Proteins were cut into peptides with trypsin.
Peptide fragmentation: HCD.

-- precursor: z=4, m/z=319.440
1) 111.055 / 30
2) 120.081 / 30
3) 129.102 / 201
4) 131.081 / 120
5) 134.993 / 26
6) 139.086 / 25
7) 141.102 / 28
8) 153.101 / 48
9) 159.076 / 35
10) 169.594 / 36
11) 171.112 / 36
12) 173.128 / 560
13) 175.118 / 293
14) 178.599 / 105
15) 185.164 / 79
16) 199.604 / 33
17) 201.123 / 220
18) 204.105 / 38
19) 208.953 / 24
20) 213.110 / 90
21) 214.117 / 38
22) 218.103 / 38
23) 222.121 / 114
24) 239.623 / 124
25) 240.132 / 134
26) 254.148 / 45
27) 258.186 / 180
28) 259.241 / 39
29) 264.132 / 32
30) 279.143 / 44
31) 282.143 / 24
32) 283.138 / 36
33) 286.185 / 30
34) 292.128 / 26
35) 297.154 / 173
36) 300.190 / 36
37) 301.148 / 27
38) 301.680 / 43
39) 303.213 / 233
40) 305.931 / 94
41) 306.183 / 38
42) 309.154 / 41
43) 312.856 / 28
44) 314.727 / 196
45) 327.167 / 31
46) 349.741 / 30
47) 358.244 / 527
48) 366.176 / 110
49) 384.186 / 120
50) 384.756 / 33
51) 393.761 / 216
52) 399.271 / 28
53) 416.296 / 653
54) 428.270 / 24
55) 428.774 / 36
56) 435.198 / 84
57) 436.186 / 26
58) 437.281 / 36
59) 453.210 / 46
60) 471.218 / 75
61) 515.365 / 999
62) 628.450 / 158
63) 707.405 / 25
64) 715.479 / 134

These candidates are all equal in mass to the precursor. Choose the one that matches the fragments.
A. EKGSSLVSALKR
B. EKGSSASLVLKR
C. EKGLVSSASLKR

Choice B, EKGSSASLVLKR.

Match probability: 0.99
Fragment assignments:
internal-SA-CO 131.081
internal-SA 159.076
internal-SL-CO 173.128
y1 175.118
internal-SL 201.123
b2-H2O 240.132
y4++ 258.186
y2-NH3 286.185
b3-H2O 297.154
internal-SLV 300.190
y2 303.213
y5++ 314.727
y6++ 358.244
b4-H2O 384.186
y7-H2O++ 384.756
y7++ 393.761
y3-NH3 399.271
y3 416.296
y8-H2O++ 428.270
y8++ 437.281
b5-H2O 471.218
y4 515.365
y5 628.450
y6 715.479